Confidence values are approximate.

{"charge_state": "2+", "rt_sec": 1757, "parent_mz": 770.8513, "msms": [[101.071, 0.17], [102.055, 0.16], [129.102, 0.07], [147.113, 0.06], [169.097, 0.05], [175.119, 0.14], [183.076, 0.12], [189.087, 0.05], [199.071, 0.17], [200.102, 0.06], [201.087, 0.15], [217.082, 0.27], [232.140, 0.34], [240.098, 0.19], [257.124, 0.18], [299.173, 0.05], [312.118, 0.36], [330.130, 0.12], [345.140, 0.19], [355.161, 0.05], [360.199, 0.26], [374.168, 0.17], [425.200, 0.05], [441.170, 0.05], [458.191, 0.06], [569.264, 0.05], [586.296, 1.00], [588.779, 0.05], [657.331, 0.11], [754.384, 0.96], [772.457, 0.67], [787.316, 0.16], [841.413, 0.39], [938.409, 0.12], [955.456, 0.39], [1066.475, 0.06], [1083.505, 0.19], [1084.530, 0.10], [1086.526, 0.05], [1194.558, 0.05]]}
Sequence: (ac)-ASEQQNSPAPEQGR (99%)
Mods: acetylation on the N-terminus
Formula: C61H97N21O26
Monoisotopic mass: 1539.6914 Da
Precursor error: -2.2 ppm
Order taken from the database: A1-S2, P10-E11
Ion assignments: imm Q 101.07 | imm E 102.06 | internal PA 169.10 | y1 175.12 | b2-H2O 183.08 | internal SE-CO 189.09 | internal SE-H2O 199.07 | b2 201.09 | internal SE 217.08 | y2 232.14 | internal QQ 257.12 | b3-H2O 312.12 | b3 330.13 | internal SEQ 345.14 | internal PEQ 355.16 | y3 360.20 | b4 458.19 | y5-NH3 569.26 | y5 586.30 | y6 657.33 | y7 754.38 | b7 787.32 | y8 841.41 | y9 955.46 | y10 1083.51 | y11-NH3 1194.56

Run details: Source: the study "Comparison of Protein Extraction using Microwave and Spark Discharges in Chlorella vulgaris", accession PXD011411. Sample: Chlorella vulgaris. Pellets bead-homogenised in TRIS/NaCl/TCEP buffer with CHAPS rinse; acetone precipitation, TCEP reduction, iodoacetamide alkylation, trypsin digestion, C18 stage-tip desalting; nano-LC reversed-phase C18 245 min gradient on Q Exactive, DDA Top10 HCD, label-free. Sample conditions: material: whole cells; treatment: spark discharge; extract: pellet; time: directly processed. Digestion protease: trypsin. Note that the data were acquired on Q Exactive with HCD fragmentation.